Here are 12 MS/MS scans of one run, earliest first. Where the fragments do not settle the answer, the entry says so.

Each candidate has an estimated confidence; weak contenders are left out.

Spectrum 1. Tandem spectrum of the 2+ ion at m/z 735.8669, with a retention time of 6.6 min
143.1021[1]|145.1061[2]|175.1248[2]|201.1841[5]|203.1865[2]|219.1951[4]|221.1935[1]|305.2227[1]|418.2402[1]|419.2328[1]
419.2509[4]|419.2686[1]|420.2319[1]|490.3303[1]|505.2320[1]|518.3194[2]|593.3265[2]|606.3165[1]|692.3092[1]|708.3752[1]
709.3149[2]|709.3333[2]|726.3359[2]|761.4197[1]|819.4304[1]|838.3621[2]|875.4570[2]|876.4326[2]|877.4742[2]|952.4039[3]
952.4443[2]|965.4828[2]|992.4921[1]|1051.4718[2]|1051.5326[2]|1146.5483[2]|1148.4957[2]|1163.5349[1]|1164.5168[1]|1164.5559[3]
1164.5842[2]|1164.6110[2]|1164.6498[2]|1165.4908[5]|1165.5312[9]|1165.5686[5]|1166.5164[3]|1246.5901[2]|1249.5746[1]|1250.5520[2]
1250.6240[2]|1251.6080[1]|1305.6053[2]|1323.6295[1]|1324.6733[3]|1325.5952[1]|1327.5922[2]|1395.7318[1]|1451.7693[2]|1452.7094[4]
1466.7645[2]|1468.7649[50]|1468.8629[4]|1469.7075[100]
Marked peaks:
b1: 419.2509
a2: 490.3303
y5: 505.2320
b2: 518.3194
y7: 709.3149
y8: 838.3621
y9: 952.4039
b6: 965.4828
y10: 1051.4718
prec: 1469.7075
Possible sequences: {"[+304.2054]-NVNEGFSGGER isolated at M+1": "favoured"}

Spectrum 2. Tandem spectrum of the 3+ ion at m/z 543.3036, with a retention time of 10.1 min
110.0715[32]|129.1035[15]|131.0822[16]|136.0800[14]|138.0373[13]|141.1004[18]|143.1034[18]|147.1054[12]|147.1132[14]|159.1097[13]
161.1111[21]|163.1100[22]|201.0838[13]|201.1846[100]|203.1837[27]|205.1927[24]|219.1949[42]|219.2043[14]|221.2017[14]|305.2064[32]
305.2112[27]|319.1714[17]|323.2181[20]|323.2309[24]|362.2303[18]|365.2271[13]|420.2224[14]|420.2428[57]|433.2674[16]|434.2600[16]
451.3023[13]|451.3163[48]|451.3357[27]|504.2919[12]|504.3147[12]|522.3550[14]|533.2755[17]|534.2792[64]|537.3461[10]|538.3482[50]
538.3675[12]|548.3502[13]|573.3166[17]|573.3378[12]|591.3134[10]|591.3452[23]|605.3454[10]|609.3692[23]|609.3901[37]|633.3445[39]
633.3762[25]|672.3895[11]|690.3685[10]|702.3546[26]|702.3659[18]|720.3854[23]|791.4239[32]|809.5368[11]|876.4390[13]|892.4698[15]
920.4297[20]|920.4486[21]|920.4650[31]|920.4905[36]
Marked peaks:
whole tag: 305.2112
b1: 420.2428
y1: 451.3163
b2: 534.2792
y2: 538.3482
a3: 605.3454
y3: 609.3901
b3: 633.3445
b4-H2O: 702.3659
b4: 720.3854
b5: 791.4239
a6: 892.4698
b6: 920.4650
Possible sequences: {"[+304.2054]-N[+0.9840]NVSAEVASK[+304.2054]": "probable"}
Modified residues: an iTRAQ 8-plex tag on the N-terminus, deamidation on N1 and an iTRAQ 8-plex tag on K10; Backbone bonds with an ion: 9 of 9; Residues whose order the peaks leave open: none

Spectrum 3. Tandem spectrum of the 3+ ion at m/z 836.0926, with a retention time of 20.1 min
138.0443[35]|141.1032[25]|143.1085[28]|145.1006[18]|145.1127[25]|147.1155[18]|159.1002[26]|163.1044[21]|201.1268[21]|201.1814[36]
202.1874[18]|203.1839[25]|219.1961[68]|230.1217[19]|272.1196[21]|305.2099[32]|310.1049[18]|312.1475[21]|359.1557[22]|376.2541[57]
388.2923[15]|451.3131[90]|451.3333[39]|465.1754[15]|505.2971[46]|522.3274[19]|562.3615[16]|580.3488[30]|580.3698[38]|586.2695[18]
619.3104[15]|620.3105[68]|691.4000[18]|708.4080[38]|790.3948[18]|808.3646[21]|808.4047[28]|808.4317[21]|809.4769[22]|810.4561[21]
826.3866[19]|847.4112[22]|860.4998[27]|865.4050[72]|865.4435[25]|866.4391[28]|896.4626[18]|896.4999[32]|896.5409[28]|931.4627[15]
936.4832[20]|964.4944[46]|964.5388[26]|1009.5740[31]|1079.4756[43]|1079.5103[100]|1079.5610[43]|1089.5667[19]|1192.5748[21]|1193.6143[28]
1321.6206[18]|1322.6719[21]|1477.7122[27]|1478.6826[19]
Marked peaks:
whole tag: 305.2099
internal TQE: 359.1557
b1: 376.2541
y1: 451.3131
b2: 505.2971
y2: 580.3698
b3: 620.3105
y3-NH3: 691.4000
y3: 708.4080
b5-H2O: 790.3948
b5: 808.4047
y4: 809.4769
b6-H2O: 847.4112
b6: 865.4050
y5: 896.4999
b7: 964.4944
y6: 1009.5740
b8: 1079.5103
b10: 1321.6206
b12-H2O: 1477.7122
Possible sequences: {"[+304.2054]-AEDTSGVDLESSLSTQEK[+304.2054] isolated at M+2": "secure"}
Modified residues: an iTRAQ 8-plex tag on the N-terminus and an iTRAQ 8-plex tag on K18; Backbone bonds with an ion: 14 of 17; Protein's organism: Arachis hypogaea; Residues whose order the peaks leave open: T4-S5, L9-E10

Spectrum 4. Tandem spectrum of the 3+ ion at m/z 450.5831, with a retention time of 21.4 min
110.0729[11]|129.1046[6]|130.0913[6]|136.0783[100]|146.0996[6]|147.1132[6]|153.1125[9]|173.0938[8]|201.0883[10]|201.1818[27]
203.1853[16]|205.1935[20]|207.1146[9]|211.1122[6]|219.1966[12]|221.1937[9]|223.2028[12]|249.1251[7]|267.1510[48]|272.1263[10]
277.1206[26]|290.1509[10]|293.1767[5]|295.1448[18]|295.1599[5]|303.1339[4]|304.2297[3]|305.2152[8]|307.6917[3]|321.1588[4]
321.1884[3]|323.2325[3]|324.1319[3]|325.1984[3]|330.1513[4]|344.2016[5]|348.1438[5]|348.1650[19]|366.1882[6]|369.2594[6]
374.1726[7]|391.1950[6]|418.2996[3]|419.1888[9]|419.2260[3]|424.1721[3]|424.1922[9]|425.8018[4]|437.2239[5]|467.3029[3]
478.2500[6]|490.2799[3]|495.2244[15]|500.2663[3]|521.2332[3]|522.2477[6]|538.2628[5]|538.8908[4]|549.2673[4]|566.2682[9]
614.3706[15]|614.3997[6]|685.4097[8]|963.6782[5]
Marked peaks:
imm(Y): 136.0783
a2: 267.1510
internal EAA: 272.1263
b2: 295.1448
whole tag: 305.2152
y2²⁺: 307.6917
b3: 424.1922
b4: 495.2244
a5: 538.2628
b5: 566.2682
y2: 614.3706
y3: 685.4097
Possible sequences: {"FFEAAVAYK[+304.2054]": "probable"}
Modified residues: an iTRAQ 8-plex tag on K9; Backbone bonds with an ion: 6 of 8; Residues whose order the peaks leave open: Y8-K9

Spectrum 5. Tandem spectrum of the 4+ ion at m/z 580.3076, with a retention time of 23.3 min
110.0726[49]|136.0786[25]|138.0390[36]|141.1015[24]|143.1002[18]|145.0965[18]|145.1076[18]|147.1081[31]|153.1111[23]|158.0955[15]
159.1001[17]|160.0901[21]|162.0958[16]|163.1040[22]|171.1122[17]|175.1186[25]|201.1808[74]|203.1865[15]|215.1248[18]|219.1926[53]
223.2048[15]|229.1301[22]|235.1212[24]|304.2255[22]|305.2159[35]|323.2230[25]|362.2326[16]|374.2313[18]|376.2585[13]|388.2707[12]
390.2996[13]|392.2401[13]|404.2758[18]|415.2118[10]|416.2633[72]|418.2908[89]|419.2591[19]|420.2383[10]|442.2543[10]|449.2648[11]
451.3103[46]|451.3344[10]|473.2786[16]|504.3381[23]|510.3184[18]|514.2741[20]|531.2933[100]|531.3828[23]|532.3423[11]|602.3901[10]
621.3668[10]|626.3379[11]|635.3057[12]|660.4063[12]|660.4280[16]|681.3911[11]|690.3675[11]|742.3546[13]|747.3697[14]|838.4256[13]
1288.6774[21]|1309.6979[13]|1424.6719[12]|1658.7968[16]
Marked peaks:
imm(H): 110.0726
imm(Y): 136.0786
y1-NH3: 158.0955
y1: 175.1186
y2-NH3: 229.1301
a1: 390.2996
y4: 416.2633
b1: 418.2908
y5: 531.2933
b2: 531.3828
b3: 660.4280
y12: 1424.6719
y14: 1658.7968
Possible sequences: {"[+304.2054]-LLEPHYRDTMNIN[+0.9840]GLAR": "favoured"}

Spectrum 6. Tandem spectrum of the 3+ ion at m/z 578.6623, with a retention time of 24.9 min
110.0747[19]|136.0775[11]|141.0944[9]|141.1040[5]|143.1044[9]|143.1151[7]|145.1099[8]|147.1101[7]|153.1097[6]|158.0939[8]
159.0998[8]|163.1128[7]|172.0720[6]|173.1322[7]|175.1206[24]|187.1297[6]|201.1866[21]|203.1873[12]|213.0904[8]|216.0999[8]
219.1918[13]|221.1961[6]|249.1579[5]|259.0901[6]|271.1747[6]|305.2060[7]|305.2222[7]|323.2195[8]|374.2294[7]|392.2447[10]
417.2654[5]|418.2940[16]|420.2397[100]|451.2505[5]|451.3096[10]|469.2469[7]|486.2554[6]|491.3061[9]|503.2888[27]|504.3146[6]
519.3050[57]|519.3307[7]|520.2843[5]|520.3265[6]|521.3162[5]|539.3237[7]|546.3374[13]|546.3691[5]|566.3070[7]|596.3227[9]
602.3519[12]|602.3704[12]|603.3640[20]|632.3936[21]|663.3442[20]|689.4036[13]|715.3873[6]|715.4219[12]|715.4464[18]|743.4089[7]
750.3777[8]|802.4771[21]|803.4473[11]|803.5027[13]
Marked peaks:
y1-NH3: 158.0939
internal GN: 172.0720
y1: 175.1206
internal QS: 216.0999
y2-NH3: 271.1747
a1: 392.2447
b1: 420.2397
a2: 491.3061
y4: 503.2888
b2: 519.3050
y5: 602.3704
b3: 632.3936
b4: 689.4036
y6: 715.4464
y7: 802.4771
b5: 803.4473
Possible sequences: {"[+304.2054]-DVIGNQSLVSQLR isolated at M+1": "secure"}
Modified residues: an iTRAQ 8-plex tag on the N-terminus; Backbone bonds with an ion: 10 of 12; Residues whose order the peaks leave open: S10-L12

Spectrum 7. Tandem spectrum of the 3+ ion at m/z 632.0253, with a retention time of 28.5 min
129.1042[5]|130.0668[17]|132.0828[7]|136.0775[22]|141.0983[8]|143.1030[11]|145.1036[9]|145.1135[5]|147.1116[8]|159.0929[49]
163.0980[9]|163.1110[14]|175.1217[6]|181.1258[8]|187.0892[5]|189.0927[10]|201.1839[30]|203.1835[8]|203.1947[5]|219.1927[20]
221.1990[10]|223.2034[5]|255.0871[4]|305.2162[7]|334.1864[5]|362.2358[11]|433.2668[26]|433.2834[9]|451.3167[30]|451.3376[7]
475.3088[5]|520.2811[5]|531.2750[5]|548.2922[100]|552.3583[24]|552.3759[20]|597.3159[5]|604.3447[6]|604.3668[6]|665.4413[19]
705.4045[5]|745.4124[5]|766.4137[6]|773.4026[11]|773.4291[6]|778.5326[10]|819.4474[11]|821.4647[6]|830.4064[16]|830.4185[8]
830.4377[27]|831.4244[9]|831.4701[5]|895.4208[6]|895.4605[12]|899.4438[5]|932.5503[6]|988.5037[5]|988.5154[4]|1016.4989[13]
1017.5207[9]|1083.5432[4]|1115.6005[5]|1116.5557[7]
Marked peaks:
imm(Y): 136.0775
b1: 362.2358
y1: 451.3167
b2: 475.3088
b3: 604.3668
b4: 705.4045
b5: 819.4474
b6: 932.5503
Possible sequences: {"[+304.2054]-GIETNLYAQFK[+304.2054] isolated at M+2": "favoured"}

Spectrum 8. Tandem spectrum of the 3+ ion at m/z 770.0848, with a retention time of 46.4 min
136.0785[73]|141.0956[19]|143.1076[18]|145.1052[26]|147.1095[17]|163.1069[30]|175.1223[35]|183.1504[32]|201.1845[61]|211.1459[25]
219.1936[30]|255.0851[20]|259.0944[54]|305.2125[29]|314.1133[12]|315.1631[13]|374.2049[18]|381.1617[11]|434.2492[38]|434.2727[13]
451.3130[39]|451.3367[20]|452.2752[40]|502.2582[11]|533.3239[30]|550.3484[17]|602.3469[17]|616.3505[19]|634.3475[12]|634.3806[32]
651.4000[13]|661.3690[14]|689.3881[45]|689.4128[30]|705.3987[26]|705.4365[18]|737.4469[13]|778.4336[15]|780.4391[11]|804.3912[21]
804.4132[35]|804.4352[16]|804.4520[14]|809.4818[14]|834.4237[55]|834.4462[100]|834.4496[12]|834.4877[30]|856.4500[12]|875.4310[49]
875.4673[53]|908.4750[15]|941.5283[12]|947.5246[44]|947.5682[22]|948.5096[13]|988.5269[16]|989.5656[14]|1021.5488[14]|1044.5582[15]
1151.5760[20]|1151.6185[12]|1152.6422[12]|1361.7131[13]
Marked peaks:
imm(Y): 136.0785
y1: 175.1223
whole tag: 305.2125
internal SLN: 315.1631
internal PIY: 374.2049
b1: 434.2492
b2: 533.3239
y5: 602.3469
b3-H2O: 616.3505
b3: 634.3806
y6: 689.3881
b4: 705.3987
y7: 804.4132
b5: 834.4496
y8: 875.4673
b6: 947.5246
y9: 988.5269
y10: 1151.6185
y12: 1361.7131
Possible sequences: {"[+304.2054]-EVTAELPIYLAN[+0.9840]SLNSLR": "secure"}
Modified residues: an iTRAQ 8-plex tag on the N-terminus and deamidation on N12; Backbone bonds with an ion: 13 of 17; Protein's organism: Arachis hypogaea; Residues whose order the peaks leave open: P7-I8, L14-L17

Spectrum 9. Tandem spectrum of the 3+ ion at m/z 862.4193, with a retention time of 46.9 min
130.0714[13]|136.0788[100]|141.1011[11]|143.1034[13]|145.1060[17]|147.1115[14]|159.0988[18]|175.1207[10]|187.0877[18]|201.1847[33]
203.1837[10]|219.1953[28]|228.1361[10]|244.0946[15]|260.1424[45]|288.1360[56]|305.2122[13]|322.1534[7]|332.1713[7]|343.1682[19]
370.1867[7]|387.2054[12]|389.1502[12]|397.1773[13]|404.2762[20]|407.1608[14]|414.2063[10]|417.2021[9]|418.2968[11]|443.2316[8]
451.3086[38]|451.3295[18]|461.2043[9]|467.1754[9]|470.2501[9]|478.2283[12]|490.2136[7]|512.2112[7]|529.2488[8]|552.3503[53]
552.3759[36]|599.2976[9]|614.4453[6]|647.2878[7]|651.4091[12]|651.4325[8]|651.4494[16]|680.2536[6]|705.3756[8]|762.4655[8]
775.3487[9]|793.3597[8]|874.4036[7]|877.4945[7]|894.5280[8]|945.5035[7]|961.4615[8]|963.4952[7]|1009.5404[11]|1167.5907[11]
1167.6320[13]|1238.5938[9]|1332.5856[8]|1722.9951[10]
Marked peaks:
imm(Y): 136.0788
a2: 260.1424
b2: 288.1360
b3: 387.2054
internal QDY: 407.1608
y1: 451.3295
internal WVQD: 529.2488
y2: 552.3759
y3: 651.4325
y4-H2O: 762.4655
b6-H2O: 775.3487
b6: 793.3597
b7-H2O: 874.4036
y5-NH3: 877.4945
y5: 894.5280
b8-H2O: 961.4615
y6: 1009.5404
y8: 1167.6320
b10-NH3: 1238.5938
Possible sequences: {"TWVQDYVSLYYASDNEVTK[+304.2054]": "probable"}
Modified residues: an iTRAQ 8-plex tag on K19; Backbone bonds with an ion: 9 of 18; Residues whose order the peaks leave open: T1-W2, Q4-Y6, V7-Y11, A12-S13, N15-E16

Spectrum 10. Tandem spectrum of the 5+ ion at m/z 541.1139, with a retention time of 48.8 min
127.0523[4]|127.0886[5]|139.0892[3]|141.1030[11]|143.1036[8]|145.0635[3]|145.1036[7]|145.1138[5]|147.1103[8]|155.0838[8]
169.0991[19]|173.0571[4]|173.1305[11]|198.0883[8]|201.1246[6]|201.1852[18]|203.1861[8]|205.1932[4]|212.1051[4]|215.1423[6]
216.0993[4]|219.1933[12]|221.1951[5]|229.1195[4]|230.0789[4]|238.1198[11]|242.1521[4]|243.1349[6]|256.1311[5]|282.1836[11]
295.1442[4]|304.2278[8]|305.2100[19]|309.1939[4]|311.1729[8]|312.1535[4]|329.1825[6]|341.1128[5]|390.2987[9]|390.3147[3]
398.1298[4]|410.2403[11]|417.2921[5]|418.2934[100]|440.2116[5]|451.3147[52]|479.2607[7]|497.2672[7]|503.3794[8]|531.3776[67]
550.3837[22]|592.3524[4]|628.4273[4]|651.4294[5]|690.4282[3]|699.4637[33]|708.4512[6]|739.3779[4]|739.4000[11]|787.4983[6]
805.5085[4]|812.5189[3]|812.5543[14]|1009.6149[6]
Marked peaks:
whole tag: 305.2100
internal IQS: 329.1825
a1: 390.2987
internal PAIQ: 410.2403
b1: 418.2934
y1: 451.3147
internal PAIQS: 497.2672
a2: 503.3794
b2: 531.3776
y2: 550.3837
b3: 628.4273
y3: 651.4294
b4: 699.4637
y4: 708.4512
y5-H2O: 787.4983
y5: 805.5085
b5: 812.5543
Possible sequences: {"[+304.2054]-LIPAIQSIEIVEGN[+0.9840]GGPGTVK[+304.2054]": "uncertain", "[+304.2054]-LIPAIQSIEIVEGNGGPGTVK[+304.2054] isolated at M+1": "uncertain", "[+304.2054]-LIPAIQNIEIVEGSGGPGTVK[+304.2054] isolated at M+1": "outside chance"}

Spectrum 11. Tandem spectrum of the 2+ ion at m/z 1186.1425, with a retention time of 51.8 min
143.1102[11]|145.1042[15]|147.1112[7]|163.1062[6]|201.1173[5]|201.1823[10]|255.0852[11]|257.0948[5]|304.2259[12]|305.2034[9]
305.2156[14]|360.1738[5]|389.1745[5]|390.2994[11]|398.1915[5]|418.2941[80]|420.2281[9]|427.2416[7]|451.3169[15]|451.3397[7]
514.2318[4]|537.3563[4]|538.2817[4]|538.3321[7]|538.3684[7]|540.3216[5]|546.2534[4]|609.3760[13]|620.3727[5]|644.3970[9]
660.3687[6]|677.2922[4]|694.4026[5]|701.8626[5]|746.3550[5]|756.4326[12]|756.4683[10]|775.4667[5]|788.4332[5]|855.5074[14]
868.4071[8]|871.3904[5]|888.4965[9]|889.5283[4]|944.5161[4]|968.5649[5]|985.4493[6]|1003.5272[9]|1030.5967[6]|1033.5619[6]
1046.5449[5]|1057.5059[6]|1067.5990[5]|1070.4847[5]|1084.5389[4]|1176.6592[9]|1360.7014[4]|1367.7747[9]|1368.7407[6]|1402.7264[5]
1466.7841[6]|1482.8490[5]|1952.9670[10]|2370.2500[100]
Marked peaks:
a1: 390.2994
b1: 418.2941
y1: 451.3169
y3: 609.3760
y9²⁺: 620.3727
b3: 644.3970
y4: 756.4683
y5: 855.5074
b6: 1003.5272
prec-H2O²⁺: 1176.6592
y10: 1367.7747
b10: 1402.7264
Possible sequences: {"[+304.2054]-LPEMIDQGDVLVFASK[+304.2054] isolated at M+1": "secure"}
Modified residues: an iTRAQ 8-plex tag on the N-terminus and an iTRAQ 8-plex tag on K16; Backbone bonds with an ion: 9 of 15; Residues whose order the peaks leave open: P2-E3, M4-D6, G8-V10, A14-S15

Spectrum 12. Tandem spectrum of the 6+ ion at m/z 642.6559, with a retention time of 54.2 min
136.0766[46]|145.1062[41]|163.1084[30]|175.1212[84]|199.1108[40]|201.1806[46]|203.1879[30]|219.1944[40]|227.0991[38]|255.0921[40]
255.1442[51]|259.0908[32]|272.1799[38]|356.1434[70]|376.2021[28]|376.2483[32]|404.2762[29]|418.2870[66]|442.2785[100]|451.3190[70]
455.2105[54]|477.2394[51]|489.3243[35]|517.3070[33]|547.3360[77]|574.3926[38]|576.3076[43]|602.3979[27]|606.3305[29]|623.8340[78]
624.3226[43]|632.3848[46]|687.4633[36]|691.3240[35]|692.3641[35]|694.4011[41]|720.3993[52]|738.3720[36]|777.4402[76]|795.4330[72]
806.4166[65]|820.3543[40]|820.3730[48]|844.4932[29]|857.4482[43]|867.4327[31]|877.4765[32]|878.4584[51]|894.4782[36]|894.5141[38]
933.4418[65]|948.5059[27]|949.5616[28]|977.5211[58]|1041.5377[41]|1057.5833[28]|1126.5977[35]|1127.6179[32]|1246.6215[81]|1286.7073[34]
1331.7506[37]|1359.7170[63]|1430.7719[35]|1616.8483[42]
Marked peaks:
imm(Y): 136.0766
y1: 175.1212
y2-NH3: 255.1442
internal PEE: 356.1434
y4: 442.2785
internal PEEV: 455.2105
b9²⁺: 623.8340
y6: 692.3641
y7: 806.4166
b14-NH3²⁺: 857.4482
b6: 948.5059
y10-H2O: 1057.5833
b11: 1430.7719
b13: 1616.8483
Possible sequences: {"[+304.2054]-TDSRPSIANLAGENSFIDNLPEEVVANSYGLPR isolated at M+1": "outside chance", "[+304.2054]-TDSRPSIANLAGENSFIDN[+0.9840]LPEEVVANSYGLPR": "outside chance", "[+304.2054]-TDSRPSIANLAGEN[+0.9840]SFIDNLPEEVVANSYGLPR": "outside chance"}
A deamidated peptide is hard to tell from a heavier isotope of the unmodified one.

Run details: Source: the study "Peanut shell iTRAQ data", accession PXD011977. Origin (species): Arachis hypogaea. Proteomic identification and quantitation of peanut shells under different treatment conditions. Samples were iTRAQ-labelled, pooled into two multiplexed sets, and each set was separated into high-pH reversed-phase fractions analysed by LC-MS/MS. Sample conditions: run type: fraction series; material: shell; extract: high-pH reversed-phase peptide fraction; itraq channels: mixed treatment conditions. Enzyme used for proteolysis: trypsin. The spectra were recorded on TripleTOF 5600.